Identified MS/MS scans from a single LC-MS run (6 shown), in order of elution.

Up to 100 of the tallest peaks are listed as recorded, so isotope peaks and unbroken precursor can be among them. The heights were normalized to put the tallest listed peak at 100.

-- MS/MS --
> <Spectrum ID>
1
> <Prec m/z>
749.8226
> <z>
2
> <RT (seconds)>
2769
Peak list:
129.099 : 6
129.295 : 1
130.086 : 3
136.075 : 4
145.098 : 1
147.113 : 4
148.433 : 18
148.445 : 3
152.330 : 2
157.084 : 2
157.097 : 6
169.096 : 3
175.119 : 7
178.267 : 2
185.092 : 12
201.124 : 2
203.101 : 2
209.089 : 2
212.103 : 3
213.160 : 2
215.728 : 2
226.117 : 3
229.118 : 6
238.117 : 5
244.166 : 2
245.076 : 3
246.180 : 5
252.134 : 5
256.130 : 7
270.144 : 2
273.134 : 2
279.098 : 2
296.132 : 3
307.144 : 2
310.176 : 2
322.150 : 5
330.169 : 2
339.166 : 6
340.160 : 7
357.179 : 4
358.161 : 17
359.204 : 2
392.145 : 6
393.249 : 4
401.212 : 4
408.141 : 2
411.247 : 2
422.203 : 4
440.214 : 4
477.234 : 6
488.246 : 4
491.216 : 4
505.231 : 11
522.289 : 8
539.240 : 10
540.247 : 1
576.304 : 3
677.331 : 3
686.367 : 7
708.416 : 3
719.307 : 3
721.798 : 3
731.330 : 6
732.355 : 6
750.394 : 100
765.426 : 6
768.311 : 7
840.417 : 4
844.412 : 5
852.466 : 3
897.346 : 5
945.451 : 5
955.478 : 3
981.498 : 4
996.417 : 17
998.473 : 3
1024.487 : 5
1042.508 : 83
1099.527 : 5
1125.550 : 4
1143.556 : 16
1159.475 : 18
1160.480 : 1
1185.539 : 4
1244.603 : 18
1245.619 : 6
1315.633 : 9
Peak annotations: 175.119 = y1 +R | 539.240 = y4 +FGC[Carbamidomethyl] | 768.311 = y7 +GGD | 897.346 = y8 +E | 996.417 = y9 +V | 1159.475 = y10 +Y | 203.101 = b2 +TT | 340.160 = b3 +H | 731.330 = b6 +YVE | 185.092 = b2-H2O | 322.150 = b3-H2O | 136.075 = Y immonium | 540.247 = y4 isotope | 1160.480 = y10 isotope
Likeliest peptide: TTHYVEGGDFGC[Carbamidomethyl]R
Confidence: very high
Other possibilities: none in contention
Formula: C63H91N19O22S | Precursor mass error: -0.0 ppm | Cleavages seen: 7 of 12

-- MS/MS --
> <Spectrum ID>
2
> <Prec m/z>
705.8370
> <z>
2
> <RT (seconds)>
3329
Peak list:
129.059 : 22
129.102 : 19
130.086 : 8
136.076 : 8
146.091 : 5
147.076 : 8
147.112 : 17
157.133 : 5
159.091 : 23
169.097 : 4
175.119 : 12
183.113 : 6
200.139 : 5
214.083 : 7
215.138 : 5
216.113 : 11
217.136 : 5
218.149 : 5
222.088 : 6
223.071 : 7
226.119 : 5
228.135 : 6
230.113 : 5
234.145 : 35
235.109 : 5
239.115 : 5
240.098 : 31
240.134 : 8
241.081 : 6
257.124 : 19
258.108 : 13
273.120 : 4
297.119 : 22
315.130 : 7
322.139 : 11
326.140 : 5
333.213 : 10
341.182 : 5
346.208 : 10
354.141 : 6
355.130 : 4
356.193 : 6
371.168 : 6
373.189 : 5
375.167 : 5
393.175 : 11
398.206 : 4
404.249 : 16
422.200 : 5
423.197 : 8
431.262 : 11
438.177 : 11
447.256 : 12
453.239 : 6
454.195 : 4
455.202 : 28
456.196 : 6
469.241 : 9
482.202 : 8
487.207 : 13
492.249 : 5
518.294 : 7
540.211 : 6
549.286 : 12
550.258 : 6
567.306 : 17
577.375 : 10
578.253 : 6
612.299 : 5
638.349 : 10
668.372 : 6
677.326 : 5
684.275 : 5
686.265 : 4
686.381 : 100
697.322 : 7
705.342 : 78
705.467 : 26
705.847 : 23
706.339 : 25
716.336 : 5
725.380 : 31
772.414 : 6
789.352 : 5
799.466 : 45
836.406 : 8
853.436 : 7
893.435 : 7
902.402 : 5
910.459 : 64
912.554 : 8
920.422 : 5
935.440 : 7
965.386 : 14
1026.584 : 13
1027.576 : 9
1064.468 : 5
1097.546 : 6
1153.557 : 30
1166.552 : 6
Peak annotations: 147.112 = y1 +K | 234.145 = y2 +S | 333.213 = y3 +V | 404.249 = y4 +A | 567.306 = y5 +Y | 638.349 = y6 +A | 725.380 = y7 +S | 853.436 = y8 +Q | 910.459 = y9 +G | 1153.557 = y11 +GW | 258.108 = b2 +EQ | 315.130 = b3 +G | 129.102 = y1-H2O | 130.086 = y1-NH3 | 836.406 = y8-NH3 | 893.435 = y9-NH3 | 240.098 = b2-H2O | 241.081 = b2-NH3 | 297.119 = b3-H2O | 540.211 = b5-H2O | 230.113 = a2 | 697.322 = parent-NH3++ | 273.120 = GQS internal | 322.139 = SAY internal | 393.175 = SAYA internal | 136.076 = Y immonium | 159.091 = W immonium
Likeliest peptide: EQGWGQSAYAVSK
Confidence: very high
Other possibilities: none in contention
Formula: C62H91N17O21 | Precursor mass error: +1.3 ppm | Cleavages seen: 11 of 12
Likely interfering peptide: GAQQNIIPAATGAAK/2 at m/z 705.89, with 218.149 = y2 | 257.124 = b3 | 346.208 = y4 | 447.256 = y5 | 518.294 = y6 | 686.381 = y8 | 799.466 = y9 | 912.554 = y10 | 1026.584 = y11

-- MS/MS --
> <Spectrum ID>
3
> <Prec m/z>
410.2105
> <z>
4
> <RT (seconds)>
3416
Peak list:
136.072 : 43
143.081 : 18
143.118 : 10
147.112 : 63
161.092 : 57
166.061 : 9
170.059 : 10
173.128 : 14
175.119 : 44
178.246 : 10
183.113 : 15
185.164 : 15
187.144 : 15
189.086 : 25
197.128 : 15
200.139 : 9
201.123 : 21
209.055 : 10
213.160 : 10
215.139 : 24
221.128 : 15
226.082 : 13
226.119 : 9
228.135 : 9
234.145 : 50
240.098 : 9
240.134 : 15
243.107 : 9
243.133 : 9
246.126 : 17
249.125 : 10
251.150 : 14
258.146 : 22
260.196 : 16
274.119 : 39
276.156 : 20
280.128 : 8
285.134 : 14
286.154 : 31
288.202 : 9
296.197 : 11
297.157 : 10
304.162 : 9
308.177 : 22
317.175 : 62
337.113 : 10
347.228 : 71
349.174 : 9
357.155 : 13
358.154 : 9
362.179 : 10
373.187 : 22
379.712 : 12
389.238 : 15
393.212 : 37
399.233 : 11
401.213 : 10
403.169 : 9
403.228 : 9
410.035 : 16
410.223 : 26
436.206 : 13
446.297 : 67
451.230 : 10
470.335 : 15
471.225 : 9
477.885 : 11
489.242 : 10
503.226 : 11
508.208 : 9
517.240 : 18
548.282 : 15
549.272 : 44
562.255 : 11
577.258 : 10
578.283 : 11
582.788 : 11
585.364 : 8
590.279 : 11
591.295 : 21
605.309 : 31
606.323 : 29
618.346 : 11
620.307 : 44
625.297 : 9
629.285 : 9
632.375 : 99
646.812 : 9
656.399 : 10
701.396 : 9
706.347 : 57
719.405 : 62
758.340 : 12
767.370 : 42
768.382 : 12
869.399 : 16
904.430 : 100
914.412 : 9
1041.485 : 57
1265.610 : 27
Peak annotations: 147.112 = y1 +K | 276.156 = y2 +E | 389.238 = y3 +L | 549.272 = y4 +C[Carbamidomethyl] | 620.307 = y5 +A | 767.370 = y6 +F | 904.430 = y7 +H | 1041.485 = y8 +H | 228.135 = b2 +IN | 625.297 = b10++ | 258.146 = y2-H2O | 1265.610 = y10-NH3 | 200.139 = a2
Likeliest peptide: INQQLHHFAC[Carbamidomethyl]LEK
Confidence: very high
Other possibilities: none in contention
Formula: C72H112N22O20S | Precursor mass error: -0.9 ppm | Cleavages seen: 9 of 12

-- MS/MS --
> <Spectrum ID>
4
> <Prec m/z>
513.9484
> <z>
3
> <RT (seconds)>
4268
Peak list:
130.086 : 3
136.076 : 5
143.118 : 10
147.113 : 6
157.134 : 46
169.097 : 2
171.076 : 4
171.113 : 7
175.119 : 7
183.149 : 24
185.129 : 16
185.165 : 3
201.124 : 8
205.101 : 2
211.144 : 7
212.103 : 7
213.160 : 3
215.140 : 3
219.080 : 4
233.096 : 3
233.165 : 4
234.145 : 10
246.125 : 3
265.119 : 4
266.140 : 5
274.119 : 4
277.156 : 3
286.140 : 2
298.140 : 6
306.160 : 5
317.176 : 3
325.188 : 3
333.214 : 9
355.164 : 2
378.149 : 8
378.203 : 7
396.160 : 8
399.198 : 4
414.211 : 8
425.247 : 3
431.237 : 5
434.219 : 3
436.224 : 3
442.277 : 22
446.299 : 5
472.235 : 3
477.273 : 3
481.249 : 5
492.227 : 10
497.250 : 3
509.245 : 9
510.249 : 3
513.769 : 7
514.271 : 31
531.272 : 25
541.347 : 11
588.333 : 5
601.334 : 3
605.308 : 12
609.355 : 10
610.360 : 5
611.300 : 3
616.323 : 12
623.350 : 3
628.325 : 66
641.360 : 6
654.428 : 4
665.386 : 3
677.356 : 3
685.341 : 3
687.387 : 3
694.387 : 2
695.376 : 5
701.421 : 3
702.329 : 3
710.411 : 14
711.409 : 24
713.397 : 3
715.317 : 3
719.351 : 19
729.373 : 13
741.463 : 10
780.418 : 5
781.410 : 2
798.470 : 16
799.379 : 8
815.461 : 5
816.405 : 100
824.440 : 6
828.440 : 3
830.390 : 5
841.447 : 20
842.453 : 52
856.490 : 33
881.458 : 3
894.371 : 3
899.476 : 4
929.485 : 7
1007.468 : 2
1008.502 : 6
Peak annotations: 175.119 = y1 +R | 434.219 = y4 +GMA | 531.272 = y5 +P | 266.140 = y5++ | 628.325 = y6 +P | 729.373 = y7 +T | 828.440 = y8 +V | 899.476 = y9 +A | 641.360 = b6 | 611.300 = y6-NH3 | 623.350 = b6-H2O | 694.387 = b7-H2O | 695.376 = b7-NH3
Likeliest peptide: AQQTLVAVTPPGMAR
Confidence: very high
Other possibilities: none in contention
Formula: C66H114N20O20S | Precursor mass error: -0.3 ppm | Cleavages seen: 7 of 14
Likely interfering peptide: AVDSLVPIGR/2 at m/z 513.80, with 171.113 = b2 | 286.140 = b3 | 442.277 = y4 | 541.347 = y5 | 654.428 = y6 | 741.463 = y7 | 856.490 = y8

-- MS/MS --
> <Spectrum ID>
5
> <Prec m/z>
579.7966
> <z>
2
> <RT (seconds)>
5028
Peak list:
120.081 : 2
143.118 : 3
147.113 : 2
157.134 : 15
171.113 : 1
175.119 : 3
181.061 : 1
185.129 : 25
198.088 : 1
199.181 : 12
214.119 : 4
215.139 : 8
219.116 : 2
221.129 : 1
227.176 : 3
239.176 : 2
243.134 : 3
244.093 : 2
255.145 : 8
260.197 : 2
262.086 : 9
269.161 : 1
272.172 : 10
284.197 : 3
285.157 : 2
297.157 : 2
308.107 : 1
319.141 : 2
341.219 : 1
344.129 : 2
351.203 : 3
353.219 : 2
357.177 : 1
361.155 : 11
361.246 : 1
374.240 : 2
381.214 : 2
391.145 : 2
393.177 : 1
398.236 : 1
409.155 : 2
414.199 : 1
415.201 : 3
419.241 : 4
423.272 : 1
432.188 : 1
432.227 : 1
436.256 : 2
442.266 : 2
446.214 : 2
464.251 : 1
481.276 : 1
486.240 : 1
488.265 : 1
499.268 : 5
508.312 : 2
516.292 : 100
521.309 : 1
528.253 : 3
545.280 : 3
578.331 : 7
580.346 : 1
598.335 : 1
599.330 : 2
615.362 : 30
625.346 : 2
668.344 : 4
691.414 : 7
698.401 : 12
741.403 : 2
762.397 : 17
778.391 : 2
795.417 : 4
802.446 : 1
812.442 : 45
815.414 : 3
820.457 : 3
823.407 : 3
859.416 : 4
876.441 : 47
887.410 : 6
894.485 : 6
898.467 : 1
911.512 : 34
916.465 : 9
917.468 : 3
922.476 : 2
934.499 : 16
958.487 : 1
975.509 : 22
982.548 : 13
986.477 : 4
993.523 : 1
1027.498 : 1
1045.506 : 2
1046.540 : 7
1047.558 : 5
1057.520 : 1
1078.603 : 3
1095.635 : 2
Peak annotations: 147.113 = y1 +K | 260.197 = y2 +I | 361.246 = y3 +T | 508.312 = y4 +F | 668.344 = y5 +C[Carbamidomethyl] | 815.414 = y6 +F | 916.465 = y7 +T | 1045.506 = y8 +E | 243.134 = b2 +LE | 1027.498 = y8-H2O | 215.139 = a2 | 120.081 = F immonium | 917.468 = y7 isotope
Likeliest peptide: LETFC[Carbamidomethyl]FTIK
Confidence: high
Other possibilities: none in contention
Formula: C54H83N11O15S | Precursor mass error: -0.4 ppm | Cleavages seen: 8 of 8

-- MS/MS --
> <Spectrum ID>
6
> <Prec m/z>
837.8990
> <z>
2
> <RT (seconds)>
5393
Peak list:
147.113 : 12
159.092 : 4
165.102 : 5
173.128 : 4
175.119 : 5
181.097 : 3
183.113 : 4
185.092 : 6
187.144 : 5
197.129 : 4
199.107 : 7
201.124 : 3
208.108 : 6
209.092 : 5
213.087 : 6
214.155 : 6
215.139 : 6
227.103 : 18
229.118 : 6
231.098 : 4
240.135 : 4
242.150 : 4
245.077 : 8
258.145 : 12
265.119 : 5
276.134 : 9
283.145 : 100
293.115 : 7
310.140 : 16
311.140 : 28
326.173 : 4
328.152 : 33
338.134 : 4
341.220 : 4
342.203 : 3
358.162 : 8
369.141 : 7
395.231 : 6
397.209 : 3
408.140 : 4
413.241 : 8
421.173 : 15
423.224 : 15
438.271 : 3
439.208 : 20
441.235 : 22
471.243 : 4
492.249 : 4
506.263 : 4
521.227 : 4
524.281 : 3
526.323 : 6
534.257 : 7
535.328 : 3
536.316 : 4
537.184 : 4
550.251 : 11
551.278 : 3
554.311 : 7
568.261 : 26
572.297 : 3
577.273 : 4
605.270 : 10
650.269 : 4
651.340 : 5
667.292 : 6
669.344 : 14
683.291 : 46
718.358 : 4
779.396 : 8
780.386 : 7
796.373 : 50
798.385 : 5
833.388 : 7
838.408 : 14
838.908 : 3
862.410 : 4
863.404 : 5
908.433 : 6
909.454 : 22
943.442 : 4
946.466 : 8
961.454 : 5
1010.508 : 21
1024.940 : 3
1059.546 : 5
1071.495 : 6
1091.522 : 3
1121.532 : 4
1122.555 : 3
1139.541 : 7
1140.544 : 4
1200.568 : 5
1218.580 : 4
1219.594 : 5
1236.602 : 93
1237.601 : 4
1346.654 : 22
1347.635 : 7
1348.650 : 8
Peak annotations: 147.113 = y1 +K | 568.261 = y4 +EYE | 683.291 = y5 +D | 796.373 = y6 +I | 909.454 = y7 +I | 1010.508 = y8 +T | 1139.541 = y9 +E | 311.140 = b2 +YF | 258.145 = y2-H2O | 550.251 = y4-H2O | 1121.532 = y9-H2O | 1346.654 = y11-H2O | 1347.635 = y11-NH3 | 862.410 = b7-NH3 | 1218.580 = b10-H2O | 283.145 = a2 | 187.144 = TI-CO internal | 197.129 = TI-H2O internal | 199.107 = PE-CO internal | 201.124 = ID-CO internal | 209.092 = PE-H2O internal | 213.087 = ET-H2O internal | 215.139 = TI internal | 227.103 = PE internal | 229.118 = ID internal | 231.098 = ET internal | 245.077 = DE internal | 265.119 = EY-CO internal | 276.134 = FQ internal | 293.115 = EY internal | 310.140 = PET-H2O internal | 328.152 = PET internal | 342.203 = IID internal | 358.162 = IDE internal | 408.140 = DEY internal | 441.235 = PETI internal | 471.243 = IIDE internal | 521.227 = IDEY internal | 537.184 = DEYE internal | 669.344 = PETIID internal | 1140.544 = y9 isotope | 1219.594 = b10-H2O isotope | 1348.650 = y11-NH3 isotope
Likeliest peptide: YFQPETIIDEYEK
Confidence: very high
Other possibilities: none in contention
Formula: C78H111N15O26 | Precursor mass error: +0.6 ppm | Cleavages seen: 8 of 12

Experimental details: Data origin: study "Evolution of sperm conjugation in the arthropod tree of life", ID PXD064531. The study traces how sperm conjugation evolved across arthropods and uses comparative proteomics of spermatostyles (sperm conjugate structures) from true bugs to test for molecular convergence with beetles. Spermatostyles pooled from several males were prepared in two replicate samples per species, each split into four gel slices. Sample details: organism: Cuerna striata; material: spermatostyles (pooled from several males); extract: SDS-PAGE gel slice, in-gel tryptic digest; fraction: gel slice 2. Enzyme used for proteolysis: trypsin. Tandem mass spectra were obtained on Orbitrap Fusion Lumos.